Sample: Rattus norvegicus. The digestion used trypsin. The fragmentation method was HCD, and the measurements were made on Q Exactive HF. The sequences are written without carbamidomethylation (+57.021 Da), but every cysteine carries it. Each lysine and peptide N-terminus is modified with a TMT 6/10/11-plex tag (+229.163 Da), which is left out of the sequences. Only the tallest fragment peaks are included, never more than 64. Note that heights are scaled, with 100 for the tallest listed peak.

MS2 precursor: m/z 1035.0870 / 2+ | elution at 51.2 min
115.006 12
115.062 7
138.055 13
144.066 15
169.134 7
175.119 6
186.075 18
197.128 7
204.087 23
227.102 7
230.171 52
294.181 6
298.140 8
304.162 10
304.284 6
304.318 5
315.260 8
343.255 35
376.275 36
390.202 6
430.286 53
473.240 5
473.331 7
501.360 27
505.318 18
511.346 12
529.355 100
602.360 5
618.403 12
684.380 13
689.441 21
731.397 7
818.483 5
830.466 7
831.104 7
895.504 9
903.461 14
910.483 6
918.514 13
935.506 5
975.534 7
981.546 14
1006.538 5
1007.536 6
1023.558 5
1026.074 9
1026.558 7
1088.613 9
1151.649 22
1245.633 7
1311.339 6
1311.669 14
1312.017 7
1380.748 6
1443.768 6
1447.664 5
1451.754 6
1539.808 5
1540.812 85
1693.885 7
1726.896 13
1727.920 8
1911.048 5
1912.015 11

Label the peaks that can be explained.
376.275 y1 +K | 505.318 y2 +E | 618.403 y3 +L | 689.441 y4 +A | 818.483 y5 +E | 981.546 y6 +Y | 1151.649 y8 +GL | 1443.768 y10 +YE | 1540.812 y11 +P | 1726.896 y13 +SV | 343.255 b1 +L | 430.286 b2 +S | 529.355 b3 +V | 918.514 b6 +PYE | 975.534 b7 +G | 1088.613 b8 +L | 1451.754 b11 +YEA | 1693.885 b13 +LE | 511.346 b3-18 | 315.260 a1 | 501.360 a3 | 1026.074 precursor-18^2+ | 1026.558 precursor-17^2+ | 169.134 int(VP-28) | 197.128 int(VP) | 230.171 whole tag

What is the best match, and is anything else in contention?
{"LSVPYEGLYEALEK": 0.99}

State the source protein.
Neuroendocrine convertase 1 (Pcsk1, P28840), residues 692 to 705.

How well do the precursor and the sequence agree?
m/z calculated: 1035.0822. Resulting error: +4.7 ppm.

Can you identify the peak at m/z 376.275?
The m/z 376.275 peak is y1, meaning the last residue (K), charge 1+.

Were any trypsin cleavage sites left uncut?
No missed sites.